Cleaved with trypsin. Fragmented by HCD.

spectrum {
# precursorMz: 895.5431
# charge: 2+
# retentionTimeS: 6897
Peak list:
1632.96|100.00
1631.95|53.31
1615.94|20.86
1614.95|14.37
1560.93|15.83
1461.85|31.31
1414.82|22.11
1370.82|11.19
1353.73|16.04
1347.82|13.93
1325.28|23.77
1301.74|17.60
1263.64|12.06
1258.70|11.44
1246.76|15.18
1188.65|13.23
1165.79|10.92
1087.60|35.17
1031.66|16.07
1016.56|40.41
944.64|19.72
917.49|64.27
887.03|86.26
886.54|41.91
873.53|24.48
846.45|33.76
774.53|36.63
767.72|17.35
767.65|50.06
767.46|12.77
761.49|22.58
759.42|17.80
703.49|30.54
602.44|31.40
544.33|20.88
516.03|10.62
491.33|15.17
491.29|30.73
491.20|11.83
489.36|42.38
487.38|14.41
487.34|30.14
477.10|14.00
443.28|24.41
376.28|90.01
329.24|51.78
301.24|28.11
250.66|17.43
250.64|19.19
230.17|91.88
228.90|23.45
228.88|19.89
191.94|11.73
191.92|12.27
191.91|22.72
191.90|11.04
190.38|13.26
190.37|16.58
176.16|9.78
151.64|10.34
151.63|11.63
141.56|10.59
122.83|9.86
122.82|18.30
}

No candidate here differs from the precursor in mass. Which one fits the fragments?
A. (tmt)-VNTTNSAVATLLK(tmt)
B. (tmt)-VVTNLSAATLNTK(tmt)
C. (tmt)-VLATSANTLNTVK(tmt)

A; (tmt)-VNTTNSAVATLLK(tmt). How many b and y ions match? 21 for A, 4 for B and 4 for C.

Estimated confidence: 0.99
Explained peaks: 376.28 = y1 | 489.36 = y2 | 602.44 = y3 | 703.49 = y4 | 774.53 = y5 | 944.64 = y7 | 1031.66 = y8 | 1246.76 = y10 | 1347.82 = y11 | 1461.85 = y12 | 329.24 = b1 | 443.28 = b2 | 544.33 = b3 | 759.42 = b5 | 846.45 = b6 | 917.49 = b7 | 1016.56 = b8 | 1087.60 = b9 | 1188.65 = b10 | 1301.74 = b11 | 1414.82 = b12 | 301.24 = a1 | 886.54 = parent-H2O++ | 887.03 = parent-NH3++ | 230.17 = cleaved tag